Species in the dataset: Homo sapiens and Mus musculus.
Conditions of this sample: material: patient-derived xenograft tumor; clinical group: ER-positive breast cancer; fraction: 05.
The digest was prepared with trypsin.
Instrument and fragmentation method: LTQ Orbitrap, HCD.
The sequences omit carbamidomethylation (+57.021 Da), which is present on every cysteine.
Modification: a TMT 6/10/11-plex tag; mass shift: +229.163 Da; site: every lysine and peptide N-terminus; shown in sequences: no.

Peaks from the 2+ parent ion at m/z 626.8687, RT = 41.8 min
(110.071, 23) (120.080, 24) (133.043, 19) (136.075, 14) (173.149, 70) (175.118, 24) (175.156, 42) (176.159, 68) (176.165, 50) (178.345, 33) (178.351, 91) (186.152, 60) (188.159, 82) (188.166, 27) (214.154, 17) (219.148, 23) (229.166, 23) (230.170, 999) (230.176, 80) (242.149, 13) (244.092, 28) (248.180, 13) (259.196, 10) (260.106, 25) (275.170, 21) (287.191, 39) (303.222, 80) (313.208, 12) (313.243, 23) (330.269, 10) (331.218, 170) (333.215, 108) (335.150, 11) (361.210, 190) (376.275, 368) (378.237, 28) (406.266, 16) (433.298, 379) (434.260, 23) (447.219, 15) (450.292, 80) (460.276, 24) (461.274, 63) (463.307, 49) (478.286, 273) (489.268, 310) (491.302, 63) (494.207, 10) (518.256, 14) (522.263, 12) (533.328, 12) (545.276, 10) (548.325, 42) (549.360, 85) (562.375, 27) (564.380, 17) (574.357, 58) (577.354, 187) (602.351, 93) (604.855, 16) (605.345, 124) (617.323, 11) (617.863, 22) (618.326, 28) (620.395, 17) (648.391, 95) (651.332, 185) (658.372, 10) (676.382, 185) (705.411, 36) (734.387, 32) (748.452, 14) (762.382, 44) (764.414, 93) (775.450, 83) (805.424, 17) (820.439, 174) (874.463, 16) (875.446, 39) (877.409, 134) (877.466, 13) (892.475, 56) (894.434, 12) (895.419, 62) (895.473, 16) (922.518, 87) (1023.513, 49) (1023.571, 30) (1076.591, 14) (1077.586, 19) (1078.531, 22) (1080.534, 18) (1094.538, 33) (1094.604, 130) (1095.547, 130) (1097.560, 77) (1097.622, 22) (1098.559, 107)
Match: TFVAGDGK, probability 99%
Modifications: only the fixed ones | Elemental formula: C51[13C]8H95N11[15N]2O16 | Precursor mass error: -0.0 ppm | Intensity explained: 51% | Backbone bonds with an ion: 7 of 7 | Protein: Glia-derived nexin (Serpine2, Q07235) | Location: 206-213 | Observed mass: 1251.723 Da
Explained peaks: {"120.080": "imm F", "230.170": "whole tag", "244.092": "int AGD", "303.222": "a(1)", "331.218": "b(1)", "376.275": "y(1)", "433.298": "y(2)", "450.292": "a(2)", "460.276": "b(2)-H2O", "478.286": "b(2)", "548.325": "y(3)", "549.360": "a(3)", "577.354": "b(3)", "605.345": "y(4)", "617.863": "parent-H2O 2+", "620.395": "a(4)", "648.391": "b(4)", "658.372": "y(5)-H2O", "676.382": "y(5)", "705.411": "b(5)", "775.450": "y(6)", "820.439": "b(6)", "877.466": "b(7)", "922.518": "y(7)"}